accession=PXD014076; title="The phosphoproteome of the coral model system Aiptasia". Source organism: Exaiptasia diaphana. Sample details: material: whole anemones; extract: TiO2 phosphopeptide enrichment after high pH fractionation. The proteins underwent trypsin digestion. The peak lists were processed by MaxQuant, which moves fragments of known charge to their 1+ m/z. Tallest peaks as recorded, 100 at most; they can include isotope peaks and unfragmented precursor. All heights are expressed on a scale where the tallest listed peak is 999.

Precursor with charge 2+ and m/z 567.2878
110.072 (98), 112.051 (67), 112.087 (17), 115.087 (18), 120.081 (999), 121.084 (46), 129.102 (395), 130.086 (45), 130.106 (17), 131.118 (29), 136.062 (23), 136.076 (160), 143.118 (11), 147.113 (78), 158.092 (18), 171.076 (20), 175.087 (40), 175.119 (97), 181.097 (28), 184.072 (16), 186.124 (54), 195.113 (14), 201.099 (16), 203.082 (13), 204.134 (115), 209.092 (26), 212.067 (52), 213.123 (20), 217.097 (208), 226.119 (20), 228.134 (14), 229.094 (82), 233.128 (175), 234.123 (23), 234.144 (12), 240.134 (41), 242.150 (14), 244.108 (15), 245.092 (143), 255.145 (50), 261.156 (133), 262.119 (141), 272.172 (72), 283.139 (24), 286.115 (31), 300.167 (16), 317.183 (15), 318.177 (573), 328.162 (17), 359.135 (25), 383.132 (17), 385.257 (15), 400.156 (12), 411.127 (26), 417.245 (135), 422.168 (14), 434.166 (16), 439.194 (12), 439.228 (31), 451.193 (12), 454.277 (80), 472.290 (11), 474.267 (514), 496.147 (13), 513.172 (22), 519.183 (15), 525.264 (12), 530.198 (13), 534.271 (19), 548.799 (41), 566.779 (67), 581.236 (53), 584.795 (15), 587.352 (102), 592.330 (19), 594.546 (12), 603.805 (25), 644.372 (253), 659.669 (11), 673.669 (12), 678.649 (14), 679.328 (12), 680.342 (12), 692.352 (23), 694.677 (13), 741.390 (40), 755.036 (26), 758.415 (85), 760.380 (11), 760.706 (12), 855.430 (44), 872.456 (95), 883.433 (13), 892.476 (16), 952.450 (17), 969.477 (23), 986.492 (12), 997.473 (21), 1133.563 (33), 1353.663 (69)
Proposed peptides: {"FNNNGLGVGGGK": "99%"}
Mods: none | Molecular formula: C48H76N16O16 | Mass error: -1.3 ppm | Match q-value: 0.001 | Stretches of unproven order: F1-N2
Peak annotations: 120.08 = immonium F, 121.08 = immonium F isotope, 129.10 = y1-H2O, 130.09 = y1-NH3, 130.11 = y1-H2O isotope, 147.11 = y1, 186.12 = y2-H2O, 201.10 = int(NN-CO), 204.13 = y2, 228.13 = int(GLG), 229.09 = int(NN), 234.12 = a2, 244.11 = b2-H2O, 245.09 = b2-NH3, 261.16 = y3, 262.12 = b2, 286.12 = int(NNG), 300.17 = y4-H2O, 318.18 = y4, 359.14 = b3-NH3, 400.16 = int(NNNG), 417.25 = y5, 474.27 = y6, 530.20 = b5-NH3, 587.35 = y7, 644.37 = y8, 741.39 = y9-NH3, 758.42 = y9, 855.43 = y10-NH3, 872.46 = y10, 969.48 = y11-NH3, 1133.56 = p